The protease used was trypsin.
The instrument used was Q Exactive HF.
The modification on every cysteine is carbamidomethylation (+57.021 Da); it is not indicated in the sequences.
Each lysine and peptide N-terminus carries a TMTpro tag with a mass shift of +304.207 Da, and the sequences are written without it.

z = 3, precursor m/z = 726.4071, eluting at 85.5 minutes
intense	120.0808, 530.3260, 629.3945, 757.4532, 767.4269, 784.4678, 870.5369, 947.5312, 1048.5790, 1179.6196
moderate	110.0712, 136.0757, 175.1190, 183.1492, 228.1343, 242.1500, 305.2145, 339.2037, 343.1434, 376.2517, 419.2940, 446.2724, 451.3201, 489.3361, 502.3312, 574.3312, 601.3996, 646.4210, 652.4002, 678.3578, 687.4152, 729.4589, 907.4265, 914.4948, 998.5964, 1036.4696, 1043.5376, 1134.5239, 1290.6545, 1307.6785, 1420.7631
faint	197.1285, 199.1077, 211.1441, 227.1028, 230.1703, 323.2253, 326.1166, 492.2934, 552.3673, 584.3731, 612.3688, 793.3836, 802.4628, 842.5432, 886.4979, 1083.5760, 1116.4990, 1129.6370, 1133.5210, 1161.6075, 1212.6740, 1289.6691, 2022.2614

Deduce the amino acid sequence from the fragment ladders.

Since the precursor at m/z 726.4071 has charge 3+, its neutral mass is 2176.199 Da.

y series, read from the C-terminus, starting from water plus a proton (19.018):
y1 175.1190: +156.1012 = R
y? 446.2724: +271.1534 = a gap, not read here
y? 574.3312: +128.0588 = Q
y? 687.4152: +113.0840 = L/I
y? 784.4678: +97.0526 = P
y? 947.5312: +163.0634 = Y
y? 1048.5790: +101.0478 = T
y? 1179.6196: +131.0406 = M
y? 1307.6785: +128.0589 = Q
y? 1420.7631: +113.0846 = L/I
Subtract the last y ion from the whole peptide (MH+): 756.44 = a gap, not read here

b ions, from the N-terminus, starting at a proton (1.007):
b2 530.3260: +529.3187 = a mass that would fit P + Q, after taking off the terminal +304.21
b3 629.3945: +99.0685 = V
b4 757.4532: +128.0587 = Q
b5 870.5369: +113.0837 = L/I
b6 998.5964: +128.0595 = Q
b7 1129.6370: +131.0406 = M

These singly charged ions give only part of the sequence: <529.3187>VQLQMTYPLQ<271.1534>R. Any L could be I.

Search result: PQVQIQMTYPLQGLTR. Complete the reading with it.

The gap of 529.3187 is [TMTpro]-PQ, calculated 529.318.
The gap of 271.1534 is GLT, calculated 271.153.
Peptide mass: 2176.200 Da (calculated).

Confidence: 0.99
What each peak is:
Y immonium 136.0757
y(1) 175.1190
internal PL-CO 183.1492
internal PL 211.1441
internal QV 228.1343
internal QI 242.1500
cleaved tag 305.2145
internal PLQ 339.2037
y(4) 446.2724
a(2) 502.3312
b(2) 530.3260
y(5) 574.3312
a(3) 601.3996
b(3)-NH3 612.3688
b(3) 629.3945
y(6) 687.4152
a(4) 729.4589
b(4) 757.4532
y(7) 784.4678
a(5) 842.5432
b(5) 870.5369
y(8) 947.5312
b(6) 998.5964
y(9) 1048.5790
b(7) 1129.6370
y(10)-H2O 1161.6075
y(10) 1179.6196
b(8)-H2O 1212.6740
y(11)-H2O 1289.6691
y(11)-NH3 1290.6545
y(11) 1307.6785
y(12) 1420.7631